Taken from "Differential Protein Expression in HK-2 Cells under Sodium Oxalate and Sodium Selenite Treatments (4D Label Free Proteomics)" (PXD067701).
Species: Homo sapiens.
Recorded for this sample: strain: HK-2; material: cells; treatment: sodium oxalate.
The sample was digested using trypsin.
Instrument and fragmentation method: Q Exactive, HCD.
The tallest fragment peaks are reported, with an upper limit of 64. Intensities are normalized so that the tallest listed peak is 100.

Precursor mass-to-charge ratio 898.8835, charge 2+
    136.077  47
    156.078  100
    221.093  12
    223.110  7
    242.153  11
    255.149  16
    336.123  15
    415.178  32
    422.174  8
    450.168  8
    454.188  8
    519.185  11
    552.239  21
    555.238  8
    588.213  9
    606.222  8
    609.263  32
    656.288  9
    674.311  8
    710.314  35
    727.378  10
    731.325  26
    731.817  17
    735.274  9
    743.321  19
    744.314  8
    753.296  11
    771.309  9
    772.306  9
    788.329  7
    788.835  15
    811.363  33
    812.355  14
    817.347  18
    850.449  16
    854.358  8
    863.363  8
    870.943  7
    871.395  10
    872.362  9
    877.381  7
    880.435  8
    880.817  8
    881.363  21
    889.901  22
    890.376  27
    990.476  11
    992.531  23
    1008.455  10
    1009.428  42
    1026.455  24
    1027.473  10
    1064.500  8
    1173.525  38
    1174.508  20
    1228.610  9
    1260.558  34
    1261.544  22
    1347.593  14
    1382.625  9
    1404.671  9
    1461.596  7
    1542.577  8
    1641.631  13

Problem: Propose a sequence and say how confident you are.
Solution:
1. YGDGGSSFQSTTGHC(+57.02)VH: 99%

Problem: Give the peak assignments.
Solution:
156.08 → y_1
255.15 → y_2
415.18 → y_3
552.24 → y_4
609.26 → y_5
710.31 → y_6
811.36 → y_7
1026.46 → y_9
1173.53 → y_10
1260.56 → y_11
1347.59 → y_12
731.33 → y_14++
788.84 → y_15++
817.35 → y_16++
221.09 → b_2
336.12 → b_3
450.17 → b_5
771.31 → b_8
1008.46 → y_9-H2O
1009.43 → y_9-NH3
519.19 → b_6-H2O
606.22 → b_7-H2O
753.30 → b_8-H2O
881.36 → b_9-H2O
422.17 → a_5
890.38 → p-NH3++
136.08 → immonium Y
772.31 → b_8 isotope

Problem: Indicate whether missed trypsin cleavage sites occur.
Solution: It has none.

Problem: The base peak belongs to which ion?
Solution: m/z 156.078 is identified as y_1, representing the last residue (H), charge 1+.

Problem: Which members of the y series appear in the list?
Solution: y1, y2, y3, y4, y5, y6, y7, y9, y10, y11, y12, y14, y15 and y16.